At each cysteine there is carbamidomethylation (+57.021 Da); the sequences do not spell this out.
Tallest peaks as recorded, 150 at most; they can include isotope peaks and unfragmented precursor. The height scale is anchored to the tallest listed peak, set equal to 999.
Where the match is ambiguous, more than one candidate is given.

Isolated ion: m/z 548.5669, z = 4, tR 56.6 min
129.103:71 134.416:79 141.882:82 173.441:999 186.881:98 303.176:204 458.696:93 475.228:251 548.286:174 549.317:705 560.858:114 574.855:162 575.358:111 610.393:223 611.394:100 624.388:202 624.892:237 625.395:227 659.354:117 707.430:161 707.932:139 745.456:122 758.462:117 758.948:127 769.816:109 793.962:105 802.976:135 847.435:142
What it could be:
1) SRRPLRPVSVVPSTAIGDQR [0.90]
PTMs: none
Theoretical neutral mass: 2190.2345 Da
Mass error: +1.8 ppm
Matched intensity: 38%
Backbone bonds with an ion: 6 of 19
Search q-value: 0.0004
From protein: Kinesin-like protein KIF2B (Kif2b, Q8C0N1)
Protein's organism: Mus musculus
Neutral mass: 2190.238 Da
Labelled peaks:
- y2, 303.176
- y4, 475.228
- y6, 659.354
- y8, 847.435
- b10^2+, 574.855
- b11^2+, 624.388
- b13-H2O^2+, 707.430
- b15-NH3^2+, 793.962
- b10^2+ M+1, 575.358
- b11^2+ M+1, 624.892
- b11^2+ M+2, 625.395
- b13-H2O^2+ M+1, 707.932

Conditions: The biological material was derived from Mus musculus. Experimental condition: material: testis lysate; treatment: SLX/SLXL1 antibody immunoprecipitation. The enzyme used for digestion was trypsin. Peptides were fragmented with HCD.